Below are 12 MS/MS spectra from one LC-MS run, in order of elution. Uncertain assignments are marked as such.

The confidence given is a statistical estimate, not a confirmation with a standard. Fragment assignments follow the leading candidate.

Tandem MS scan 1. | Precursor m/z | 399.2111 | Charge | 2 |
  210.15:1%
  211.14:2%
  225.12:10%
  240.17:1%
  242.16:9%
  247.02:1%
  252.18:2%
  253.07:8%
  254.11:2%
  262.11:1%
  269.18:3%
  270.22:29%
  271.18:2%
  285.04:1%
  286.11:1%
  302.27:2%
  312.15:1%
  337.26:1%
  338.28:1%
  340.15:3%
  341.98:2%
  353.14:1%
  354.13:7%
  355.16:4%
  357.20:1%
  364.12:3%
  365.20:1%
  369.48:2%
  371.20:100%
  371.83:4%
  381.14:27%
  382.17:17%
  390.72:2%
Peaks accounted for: none made
Assignment: no confident match
Precursor neutral mass: 796.408 Da

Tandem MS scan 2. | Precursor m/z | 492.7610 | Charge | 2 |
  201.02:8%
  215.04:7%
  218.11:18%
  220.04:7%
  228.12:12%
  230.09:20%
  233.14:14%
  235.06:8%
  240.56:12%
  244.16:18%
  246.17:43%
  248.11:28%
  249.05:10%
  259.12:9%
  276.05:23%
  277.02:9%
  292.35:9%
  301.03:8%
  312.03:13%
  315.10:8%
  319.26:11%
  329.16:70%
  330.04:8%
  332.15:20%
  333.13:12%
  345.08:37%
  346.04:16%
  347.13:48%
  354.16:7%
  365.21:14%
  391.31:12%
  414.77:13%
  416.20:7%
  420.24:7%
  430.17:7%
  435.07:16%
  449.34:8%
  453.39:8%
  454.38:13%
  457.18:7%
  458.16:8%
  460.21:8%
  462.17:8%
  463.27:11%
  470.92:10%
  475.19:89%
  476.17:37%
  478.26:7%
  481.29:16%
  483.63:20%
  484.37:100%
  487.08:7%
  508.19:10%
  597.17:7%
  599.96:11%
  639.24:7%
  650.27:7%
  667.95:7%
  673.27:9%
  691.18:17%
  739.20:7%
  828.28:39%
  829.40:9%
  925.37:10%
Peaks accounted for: 691.18 y6, 828.28 y7 +H, 414.77 y7^2, 508.19 b4, 639.24 b5 +M, 215.04 y2-NH3, 673.27 y6-H2O, 276.05 b2-H2O, 483.63 p-H2O^2, 829.40 y7 M+1
Assignment: RHTIMNGR
Estimated confidence: uncertain
Precursor neutral mass: 983.507 Da

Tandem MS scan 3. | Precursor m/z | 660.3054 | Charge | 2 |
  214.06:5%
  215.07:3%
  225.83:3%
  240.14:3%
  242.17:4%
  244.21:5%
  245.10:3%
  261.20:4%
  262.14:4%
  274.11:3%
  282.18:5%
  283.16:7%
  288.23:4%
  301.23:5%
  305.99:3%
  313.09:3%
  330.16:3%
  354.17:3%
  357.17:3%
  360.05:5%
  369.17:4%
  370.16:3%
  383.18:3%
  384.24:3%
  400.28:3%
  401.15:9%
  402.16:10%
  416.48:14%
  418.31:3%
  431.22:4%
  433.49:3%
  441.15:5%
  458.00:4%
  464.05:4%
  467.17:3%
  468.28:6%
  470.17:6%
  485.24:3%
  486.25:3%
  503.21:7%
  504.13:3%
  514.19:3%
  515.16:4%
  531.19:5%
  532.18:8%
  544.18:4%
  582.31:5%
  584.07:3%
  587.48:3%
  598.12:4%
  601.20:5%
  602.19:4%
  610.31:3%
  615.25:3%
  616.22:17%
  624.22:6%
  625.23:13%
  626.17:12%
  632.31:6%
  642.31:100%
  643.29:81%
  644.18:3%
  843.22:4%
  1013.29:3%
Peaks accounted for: none made
Assignment: unknown
Precursor neutral mass: 1318.596 Da

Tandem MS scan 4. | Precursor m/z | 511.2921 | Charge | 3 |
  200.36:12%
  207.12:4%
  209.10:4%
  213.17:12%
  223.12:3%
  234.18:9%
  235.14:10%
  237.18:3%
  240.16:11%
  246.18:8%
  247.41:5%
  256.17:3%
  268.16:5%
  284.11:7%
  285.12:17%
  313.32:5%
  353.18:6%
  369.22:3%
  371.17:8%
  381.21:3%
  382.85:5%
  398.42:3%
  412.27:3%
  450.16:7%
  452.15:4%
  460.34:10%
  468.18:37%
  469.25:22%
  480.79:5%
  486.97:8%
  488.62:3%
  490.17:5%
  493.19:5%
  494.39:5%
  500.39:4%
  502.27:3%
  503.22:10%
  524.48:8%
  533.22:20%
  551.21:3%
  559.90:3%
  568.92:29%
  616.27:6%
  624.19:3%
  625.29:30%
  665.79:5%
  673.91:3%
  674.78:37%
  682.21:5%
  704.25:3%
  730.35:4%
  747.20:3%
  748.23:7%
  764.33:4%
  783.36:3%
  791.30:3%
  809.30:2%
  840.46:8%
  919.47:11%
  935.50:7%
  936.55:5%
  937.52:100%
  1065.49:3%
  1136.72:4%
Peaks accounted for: none made
Assignment: unidentified
Precursor neutral mass: 1530.854 Da

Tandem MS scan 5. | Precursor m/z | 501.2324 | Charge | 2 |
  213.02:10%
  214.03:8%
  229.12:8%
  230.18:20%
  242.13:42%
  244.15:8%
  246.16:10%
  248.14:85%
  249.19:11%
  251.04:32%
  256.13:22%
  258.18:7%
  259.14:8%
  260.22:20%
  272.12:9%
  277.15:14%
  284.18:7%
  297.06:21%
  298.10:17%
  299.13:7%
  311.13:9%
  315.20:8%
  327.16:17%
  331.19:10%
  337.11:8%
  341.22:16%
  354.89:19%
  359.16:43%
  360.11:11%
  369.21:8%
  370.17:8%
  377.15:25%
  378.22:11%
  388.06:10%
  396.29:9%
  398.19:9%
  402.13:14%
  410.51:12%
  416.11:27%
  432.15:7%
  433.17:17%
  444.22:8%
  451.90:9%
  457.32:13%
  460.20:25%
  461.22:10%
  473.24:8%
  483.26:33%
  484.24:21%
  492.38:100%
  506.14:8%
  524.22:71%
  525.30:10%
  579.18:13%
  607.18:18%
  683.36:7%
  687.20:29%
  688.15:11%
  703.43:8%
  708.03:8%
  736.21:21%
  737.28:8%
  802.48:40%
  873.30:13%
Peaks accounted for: 248.14 y2 +TK, 377.15 y3 +E, 524.22 y4 +F, 687.20 y5 +Y, 802.48 y6 +D, 873.30 y7 +A, 315.20 b3 +QAD, 359.16 y3-H2O, 506.14 y4-H2O, 297.06 b3-H2O, 460.20 b4-H2O, 607.18 b5-H2O, 736.21 b6-H2O, 492.38 p-H2O^2, 461.22 b4-H2O M+1, 525.30 y4 M+1, 688.15 y5 M+1, 737.28 b6-H2O M+1
Assignment: QADYFETK
Estimated confidence: secure
Calculated monoisotopic mass: 1000.4502 Da
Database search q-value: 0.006
Precursor neutral mass: 1000.450 Da

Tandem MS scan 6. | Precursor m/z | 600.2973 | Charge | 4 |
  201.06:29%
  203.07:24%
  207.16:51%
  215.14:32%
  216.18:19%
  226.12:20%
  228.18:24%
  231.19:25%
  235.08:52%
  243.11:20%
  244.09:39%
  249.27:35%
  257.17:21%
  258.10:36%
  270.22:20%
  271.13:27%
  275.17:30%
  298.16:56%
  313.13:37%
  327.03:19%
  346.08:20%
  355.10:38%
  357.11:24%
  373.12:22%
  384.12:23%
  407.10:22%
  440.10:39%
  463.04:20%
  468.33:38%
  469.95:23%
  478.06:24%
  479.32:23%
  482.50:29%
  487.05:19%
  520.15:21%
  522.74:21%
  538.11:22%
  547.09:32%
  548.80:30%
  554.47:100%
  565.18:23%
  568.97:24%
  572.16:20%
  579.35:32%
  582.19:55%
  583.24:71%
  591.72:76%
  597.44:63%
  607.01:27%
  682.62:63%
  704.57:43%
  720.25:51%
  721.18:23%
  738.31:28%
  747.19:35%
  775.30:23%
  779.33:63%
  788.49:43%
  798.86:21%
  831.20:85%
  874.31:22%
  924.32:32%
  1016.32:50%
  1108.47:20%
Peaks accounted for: none made
Assignment: unidentified
Precursor neutral mass: 2397.160 Da

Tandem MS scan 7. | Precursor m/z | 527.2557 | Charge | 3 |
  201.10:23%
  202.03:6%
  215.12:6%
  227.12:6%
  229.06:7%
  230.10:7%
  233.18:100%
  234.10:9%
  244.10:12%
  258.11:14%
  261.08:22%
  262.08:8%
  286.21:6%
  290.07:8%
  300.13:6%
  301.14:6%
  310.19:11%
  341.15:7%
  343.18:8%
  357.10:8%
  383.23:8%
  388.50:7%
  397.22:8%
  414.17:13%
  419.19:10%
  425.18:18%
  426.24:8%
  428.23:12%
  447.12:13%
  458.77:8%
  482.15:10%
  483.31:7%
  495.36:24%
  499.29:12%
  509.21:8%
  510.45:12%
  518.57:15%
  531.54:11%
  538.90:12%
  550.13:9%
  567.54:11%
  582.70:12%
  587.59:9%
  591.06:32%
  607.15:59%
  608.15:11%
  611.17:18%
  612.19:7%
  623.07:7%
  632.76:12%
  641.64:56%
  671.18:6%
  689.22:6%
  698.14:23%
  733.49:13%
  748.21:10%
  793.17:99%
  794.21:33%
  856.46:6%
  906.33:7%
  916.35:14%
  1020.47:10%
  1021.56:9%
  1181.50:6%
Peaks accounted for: none made
Assignment: none found
Precursor neutral mass: 1578.745 Da

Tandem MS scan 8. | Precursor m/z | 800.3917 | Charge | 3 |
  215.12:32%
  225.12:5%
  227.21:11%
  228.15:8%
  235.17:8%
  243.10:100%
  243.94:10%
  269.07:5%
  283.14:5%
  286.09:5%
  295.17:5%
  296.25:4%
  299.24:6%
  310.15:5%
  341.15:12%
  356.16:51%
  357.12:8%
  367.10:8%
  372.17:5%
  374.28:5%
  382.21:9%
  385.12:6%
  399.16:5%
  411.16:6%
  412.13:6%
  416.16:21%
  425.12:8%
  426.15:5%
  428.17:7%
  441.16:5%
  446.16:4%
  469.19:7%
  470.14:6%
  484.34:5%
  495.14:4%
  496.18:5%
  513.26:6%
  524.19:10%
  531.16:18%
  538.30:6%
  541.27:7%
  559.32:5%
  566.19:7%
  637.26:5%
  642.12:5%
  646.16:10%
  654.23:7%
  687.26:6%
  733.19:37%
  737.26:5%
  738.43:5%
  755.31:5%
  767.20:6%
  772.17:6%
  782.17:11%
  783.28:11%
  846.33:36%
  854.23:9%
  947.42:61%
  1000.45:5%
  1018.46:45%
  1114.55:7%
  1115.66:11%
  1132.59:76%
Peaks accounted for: none made
Assignment: no peptide assigned
Precursor neutral mass: 2398.153 Da

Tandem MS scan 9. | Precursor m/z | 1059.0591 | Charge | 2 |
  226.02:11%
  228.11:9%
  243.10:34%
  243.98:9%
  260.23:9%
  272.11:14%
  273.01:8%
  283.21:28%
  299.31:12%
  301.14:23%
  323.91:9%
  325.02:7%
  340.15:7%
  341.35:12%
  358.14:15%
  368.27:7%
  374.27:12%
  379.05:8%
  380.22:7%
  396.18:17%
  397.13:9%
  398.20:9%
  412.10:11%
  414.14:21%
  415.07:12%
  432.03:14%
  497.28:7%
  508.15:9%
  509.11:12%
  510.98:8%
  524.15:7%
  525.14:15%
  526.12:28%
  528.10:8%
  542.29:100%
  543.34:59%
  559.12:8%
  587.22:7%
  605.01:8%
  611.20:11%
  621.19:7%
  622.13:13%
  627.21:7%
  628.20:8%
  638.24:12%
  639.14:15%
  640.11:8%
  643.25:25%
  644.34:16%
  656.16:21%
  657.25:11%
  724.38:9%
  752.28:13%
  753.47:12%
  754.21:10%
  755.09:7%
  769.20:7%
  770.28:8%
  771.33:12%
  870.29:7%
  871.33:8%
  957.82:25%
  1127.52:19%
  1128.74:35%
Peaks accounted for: 260.23 y2 +LK, 374.27 y3 +N, 542.29 y5 +PA, 643.25 y6 +T, 771.33 y7 +Q, 870.29 y8 +V, 1127.52 y11 +GLS, 243.10 b2 +NQ, 358.14 b3 +D, 656.16 b6 +GQL, 769.20 b7 +I, 524.15 y5-H2O, 226.02 b2-NH3, 340.15 b3-H2O, 525.14 b5-H2O, 526.12 b5-NH3, 638.24 b6-H2O, 639.14 b6-NH3, 752.28 b7-NH3, 628.20 a6, 640.11 b6-NH3 M+1, 657.25 b6 M+1
Assignment: NQDGQLIGYGLSVQTPANLK picked at isotope +1
Estimated confidence: probable
Calculated monoisotopic mass: 2115.0960 Da
Precursor neutral mass: 2116.104 Da (M+1 peak)

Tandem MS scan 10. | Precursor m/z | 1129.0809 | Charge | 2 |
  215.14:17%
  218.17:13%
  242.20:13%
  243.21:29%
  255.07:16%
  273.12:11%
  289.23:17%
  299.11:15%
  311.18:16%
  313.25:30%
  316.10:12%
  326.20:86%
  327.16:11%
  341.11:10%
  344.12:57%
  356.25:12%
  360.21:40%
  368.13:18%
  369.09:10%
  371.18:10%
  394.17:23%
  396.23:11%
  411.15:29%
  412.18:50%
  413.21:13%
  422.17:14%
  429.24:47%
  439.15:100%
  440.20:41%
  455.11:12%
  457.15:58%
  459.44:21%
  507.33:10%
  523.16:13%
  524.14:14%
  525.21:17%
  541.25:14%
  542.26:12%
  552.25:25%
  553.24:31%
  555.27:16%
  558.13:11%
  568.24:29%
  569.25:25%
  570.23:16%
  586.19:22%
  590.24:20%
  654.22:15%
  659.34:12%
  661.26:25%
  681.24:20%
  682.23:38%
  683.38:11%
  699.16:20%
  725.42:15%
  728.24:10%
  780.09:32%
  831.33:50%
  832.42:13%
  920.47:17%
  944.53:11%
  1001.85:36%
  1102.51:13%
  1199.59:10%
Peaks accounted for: 659.34 y6, 920.47 y8 +NF, 313.25 b3 +ALQ, 555.27 b5 +IE, 725.42 b7 +LG
Assignment: ALQIELGISEPADNFGPTTQR
Estimated confidence: outside chance
Precursor neutral mass: 2256.147 Da

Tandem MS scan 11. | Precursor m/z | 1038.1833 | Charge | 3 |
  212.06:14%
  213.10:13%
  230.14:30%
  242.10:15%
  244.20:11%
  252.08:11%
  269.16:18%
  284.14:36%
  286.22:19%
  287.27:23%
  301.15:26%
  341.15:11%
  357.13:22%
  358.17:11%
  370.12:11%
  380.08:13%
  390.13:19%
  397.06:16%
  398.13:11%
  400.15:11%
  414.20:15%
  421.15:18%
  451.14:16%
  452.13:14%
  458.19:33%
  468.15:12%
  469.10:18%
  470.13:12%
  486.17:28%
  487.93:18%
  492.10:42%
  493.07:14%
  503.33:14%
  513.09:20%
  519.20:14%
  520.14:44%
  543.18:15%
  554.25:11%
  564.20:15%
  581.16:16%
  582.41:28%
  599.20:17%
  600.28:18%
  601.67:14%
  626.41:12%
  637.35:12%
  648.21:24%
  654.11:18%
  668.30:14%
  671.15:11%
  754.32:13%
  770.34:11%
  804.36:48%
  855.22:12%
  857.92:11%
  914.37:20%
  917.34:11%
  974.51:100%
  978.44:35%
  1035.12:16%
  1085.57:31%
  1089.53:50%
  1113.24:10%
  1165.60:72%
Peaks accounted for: none made
Assignment: unknown
Precursor neutral mass: 3111.528 Da

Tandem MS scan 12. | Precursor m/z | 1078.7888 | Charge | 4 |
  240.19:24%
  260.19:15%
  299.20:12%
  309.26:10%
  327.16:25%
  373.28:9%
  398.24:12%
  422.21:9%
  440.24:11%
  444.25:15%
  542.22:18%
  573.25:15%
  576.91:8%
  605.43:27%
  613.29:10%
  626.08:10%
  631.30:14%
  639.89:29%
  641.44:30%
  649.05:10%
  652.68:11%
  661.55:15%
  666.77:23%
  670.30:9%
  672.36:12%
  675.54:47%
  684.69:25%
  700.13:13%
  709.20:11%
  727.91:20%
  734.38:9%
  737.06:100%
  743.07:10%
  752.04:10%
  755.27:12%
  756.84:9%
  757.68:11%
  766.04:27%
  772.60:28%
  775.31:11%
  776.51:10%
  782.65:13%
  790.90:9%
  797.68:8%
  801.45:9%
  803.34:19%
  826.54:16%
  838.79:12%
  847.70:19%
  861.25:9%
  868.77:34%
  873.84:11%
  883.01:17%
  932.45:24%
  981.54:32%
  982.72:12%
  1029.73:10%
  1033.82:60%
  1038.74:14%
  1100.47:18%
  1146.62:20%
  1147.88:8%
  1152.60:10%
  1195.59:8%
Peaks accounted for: none made
Assignment: no reliable match
Precursor neutral mass: 4311.126 Da

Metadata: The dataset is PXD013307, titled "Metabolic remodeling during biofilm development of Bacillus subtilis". The sample material stems from Bacillus subtilis subsp. subtilis NCIB 3610 = ATCC 6051 = DSM 10. Conditions of this sample: strain: NCIB 3610; material: pellicle biofilm cells; time: 28 h. Enzyme used for proteolysis: trypsin. MS2 fragmentation method: HCD. Expect fragment mass errors of up to 0.5 m/z.